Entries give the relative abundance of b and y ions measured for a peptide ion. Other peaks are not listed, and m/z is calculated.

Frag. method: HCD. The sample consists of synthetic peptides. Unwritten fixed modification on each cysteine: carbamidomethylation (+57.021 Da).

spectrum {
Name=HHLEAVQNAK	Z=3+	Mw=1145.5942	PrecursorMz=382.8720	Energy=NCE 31
138.066|109 (b2²⁺), 147.113|243 (y1)
166.600|13 (y3²⁺), 194.608|13 (b3²⁺)
218.150|183 (y2), 230.629|8 (y4²⁺)
259.130|643 (b4²⁺), 275.125|1000 (b2)
280.164|117 (y5²⁺), 294.648|201 (b5²⁺)
332.193|217 (y3), 388.209|210 (b3)
460.251|495 (y4), 559.320|282 (y5)
588.289|387 (b5), 630.357|248 (y6)
687.357|74 (b6), 759.400|7 (y7)
815.416|11 (b7), 929.459|3 (b8)
}

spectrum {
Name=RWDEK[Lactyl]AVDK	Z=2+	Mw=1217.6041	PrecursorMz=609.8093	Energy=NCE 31
147.113|724 (y1), 262.140|1000 (y2)
343.188|61 (b2), 361.208|240 (y3)
394.190|314 (b5²⁺), 429.709|88 (b6²⁺)
432.245|89 (y4), 458.215|299 (b3)
479.243|17 (b7²⁺), 587.257|222 (b4)
632.361|63 (y5), 761.404|153 (y6)
787.373|325 (b5), 858.410|667 (b6)
876.431|40 (y7), 957.479|545 (b7)
1062.510|31 (y8), 1072.506|496 (b8)
}

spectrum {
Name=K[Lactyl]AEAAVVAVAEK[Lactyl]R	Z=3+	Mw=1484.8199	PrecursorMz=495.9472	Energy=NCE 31
175.119|364 (y1), 252.642|4 (y3²⁺)
288.161|71 (y4²⁺), 321.676|45 (b6²⁺)
337.695|36 (y5²⁺), 371.211|261 (b7²⁺)
373.214|23 (y6²⁺), 375.235|235 (y2)
401.203|103 (b3), 406.729|46 (b8²⁺)
456.263|28 (b9²⁺), 472.240|61 (b4)
472.282|6 (y8²⁺), 504.278|337 (y3)
543.277|291 (b5), 575.315|1000 (y4)
642.346|498 (b6), 643.359|170 (y12²⁺)
656.361|21 (b12²⁺), 674.383|389 (y5)
741.414|163 (b7), 745.420|501 (y6)
812.451|81 (b8), 844.489|81 (y7)
943.557|7 (y8), 1111.599|12 (b11)
}

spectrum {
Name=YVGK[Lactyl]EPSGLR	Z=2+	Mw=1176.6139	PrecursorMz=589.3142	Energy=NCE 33
175.119|94 (y1), 263.139|105 (b2)
265.158|6 (y5²⁺), 288.203|260 (y2)
320.160|17 (b3), 345.224|19 (y3)
429.738|12 (y7²⁺), 432.257|9 (y4)
458.248|5 (y8²⁺), 507.783|10 (y9²⁺)
520.277|18 (b4), 529.309|436 (y5)
649.319|8 (b5), 658.352|237 (y6)
858.468|64 (y7), 915.489|1000 (y8)
1014.558|73 (y9)
}

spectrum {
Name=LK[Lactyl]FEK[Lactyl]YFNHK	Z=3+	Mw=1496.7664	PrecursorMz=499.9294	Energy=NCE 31
147.113|469 (y1), 284.172|564 (y2)
295.663|12 (b4²⁺), 314.207|1000 (b2)
354.677|69 (y5²⁺), 395.721|88 (b5²⁺)
398.215|366 (y3), 454.735|369 (y6²⁺)
461.276|286 (b3), 519.256|81 (y7²⁺)
545.283|664 (y4), 590.318|255 (b4)
592.790|680 (y8²⁺), 692.848|323 (y9²⁺)
708.346|735 (y5), 790.435|60 (b5)
908.462|420 (y6), 953.498|31 (b6)
1037.505|218 (y7), 1100.566|12 (b7)
1184.573|44 (y8)
}

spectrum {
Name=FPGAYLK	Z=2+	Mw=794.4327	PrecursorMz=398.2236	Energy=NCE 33
147.113|558 (y1), 245.128|57 (b2)
260.197|433 (y2), 302.150|13 (b3)
324.689|919 (y6²⁺), 373.187|17 (b4)
423.260|205 (y3), 494.297|156 (y4)
536.250|15 (b5), 551.319|1000 (y5)
648.372|496 (y6)
}

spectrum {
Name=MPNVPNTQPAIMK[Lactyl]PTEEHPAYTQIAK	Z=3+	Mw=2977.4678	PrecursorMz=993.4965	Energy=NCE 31
147.113|325 (y1), 218.150|148 (y2)
229.101|293 (b2), 230.150|22 (y4²⁺)
331.234|24 (y3), 343.143|984 (b3)
442.212|811 (b4), 539.265|129 (b5)
560.340|74 (y5), 653.308|256 (b6)
694.346|51 (y12²⁺), 723.404|343 (y6)
742.873|375 (y13²⁺), 796.402|18 (b14²⁺)
842.931|94 (y14²⁺), 891.493|493 (y8)
908.451|65 (y15²⁺), 911.447|15 (b16²⁺)
979.467|119 (b9), 1000.512|78 (y17²⁺)
1028.552|105 (y9), 1044.498|89 (b18²⁺)
1049.038|353 (y18²⁺), 1050.504|130 (b10)
1128.543|19 (b20²⁺), 1157.595|45 (y10)
1163.588|168 (b11), 1163.591|168 (y20²⁺)
1269.139|355 (y22²⁺), 1318.673|39 (y23²⁺)
1387.685|116 (y12), 1484.738|1000 (y13)
1494.744|48 (b13), 1591.797|18 (b14)
1815.895|35 (y15)
}

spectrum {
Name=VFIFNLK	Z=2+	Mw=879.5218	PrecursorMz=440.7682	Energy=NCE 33
147.113|167 (y1), 247.144|416 (b2)
261.158|425 (y4²⁺), 374.240|204 (y3)
521.308|1000 (y4), 634.392|976 (y5)
781.461|464 (y6)
}

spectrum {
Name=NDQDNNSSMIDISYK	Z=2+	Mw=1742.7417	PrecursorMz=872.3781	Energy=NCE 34
147.113|513 (y1), 230.077|358 (b2)
310.176|333 (y2), 358.136|232 (b3)
397.208|1000 (y3), 473.163|107 (b4)
510.292|557 (y4), 625.319|657 (y5)
738.403|341 (y6), 869.444|253 (y7)
956.476|263 (y8), 1043.508|434 (y9)
1157.551|191 (y10), 1271.594|198 (y11)
1386.621|191 (y12)
}

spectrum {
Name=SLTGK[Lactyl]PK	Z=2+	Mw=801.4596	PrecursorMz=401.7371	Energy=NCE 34
147.113|132 (y1), 201.123|334 (b2)
244.166|1000 (y2), 359.193|224 (b4)
444.282|92 (y3), 501.303|340 (y4)
602.351|589 (y5)
}

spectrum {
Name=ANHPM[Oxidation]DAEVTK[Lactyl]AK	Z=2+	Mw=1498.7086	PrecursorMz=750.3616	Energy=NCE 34
147.113|486 (y1), 218.150|244 (y2)
323.146|1000 (b3), 418.266|314 (y3)
1082.457|250 (b10), 1177.577|732 (y10)
}

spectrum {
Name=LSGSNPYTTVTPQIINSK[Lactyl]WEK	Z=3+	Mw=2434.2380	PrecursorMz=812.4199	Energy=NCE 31
147.113|402 (y1), 201.123|473 (b2)
258.145|139 (b3), 276.155|171 (y2)
345.177|41 (b4), 432.217|3 (y6²⁺)
459.220|163 (b5), 462.235|389 (y3)
488.759|48 (y7²⁺), 556.273|19 (b6)
657.856|915 (y10²⁺), 662.351|158 (y4)
708.380|136 (y11²⁺), 719.336|85 (b7)
749.383|398 (y5), 820.384|107 (b8)
863.426|907 (y6), 921.431|198 (b9)
976.510|1000 (y7), 989.020|17 (y16²⁺)
1020.500|140 (b10), 1089.594|509 (y8)
1121.547|238 (b11), 1145.073|11 (b20²⁺)
1161.584|14 (y20²⁺), 1217.652|117 (y9)
1218.600|21 (b12), 1314.705|475 (y10)
1346.659|33 (b13), 1415.753|123 (y11)
1459.743|14 (b14), 1615.869|8 (y13)
}